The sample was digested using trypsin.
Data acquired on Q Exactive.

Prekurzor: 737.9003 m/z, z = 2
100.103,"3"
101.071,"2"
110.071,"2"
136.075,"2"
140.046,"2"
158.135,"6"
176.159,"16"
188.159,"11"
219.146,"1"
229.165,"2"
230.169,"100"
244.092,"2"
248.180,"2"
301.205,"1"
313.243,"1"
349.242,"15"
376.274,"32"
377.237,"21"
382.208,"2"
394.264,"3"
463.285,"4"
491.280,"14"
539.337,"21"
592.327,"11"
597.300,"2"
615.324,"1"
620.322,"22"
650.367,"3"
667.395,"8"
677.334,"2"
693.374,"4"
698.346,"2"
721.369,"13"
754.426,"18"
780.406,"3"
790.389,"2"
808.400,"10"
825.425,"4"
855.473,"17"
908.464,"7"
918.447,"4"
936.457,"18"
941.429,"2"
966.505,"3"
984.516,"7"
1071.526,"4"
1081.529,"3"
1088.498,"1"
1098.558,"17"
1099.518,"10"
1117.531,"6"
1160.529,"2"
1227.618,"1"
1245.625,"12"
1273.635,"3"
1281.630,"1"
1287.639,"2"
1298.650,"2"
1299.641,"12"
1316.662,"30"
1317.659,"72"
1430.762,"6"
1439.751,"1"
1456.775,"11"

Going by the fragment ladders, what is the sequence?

Charge 2+ and m/z 737.9003 put the neutral mass of the precursor at 1473.786 Da.

Reading the y ions from the C-terminus, with water plus a proton (19.018) as the start:
y1 376.274: +357.256 = K(+229.16)
y2 539.337: +163.063 = Y
y3 667.395: +128.058 = Q
y4 754.426: +87.031 = S
y5 855.473: +101.047 = T
y6 984.516: +129.043 = E
y7 1098.558: +114.042 = N
Difference between MH+ and the last y ion: 376.24 = F with the terminal +229.16

b ladder, read from the N-terminal end, beginning with a proton (1.007):
b1 377.237: +376.230 = F with the terminal +229.16
b2 491.280: +114.043 = N
b3 620.322: +129.042 = E
b4 721.369: +101.047 = T
b5 808.400: +87.031 = S
b6 936.457: +128.057 = Q
b7 1099.518: +163.061 = Y
From the end of the b ladder to the whole peptide (MH+, less water): 357.26 = K(+229.16)

Matched to (tmt)-FNETSQYK(tmt), 1473.787 Da calc.

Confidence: confident, 99%
Ion assignments: imm. Q (101.071); imm. Y (136.075); tag ion (230.169); int. NE (244.092); a1 (349.242); y1 (376.274); b1 (377.237); a2 (463.285); b2 (491.280); y2 (539.337); a3 (592.327); b3 (620.322); y3-NH3 (650.367); y3 (667.395); a4 (693.374); b4 (721.369); y4 (754.426); a5 (780.406); b5-H2O (790.389); b5 (808.400); y5 (855.473); a6 (908.464); b6-H2O (918.447); b6 (936.457); y6-H2O (966.505); y6 (984.516); a7 (1071.526); y7 (1098.558); b7 (1099.518)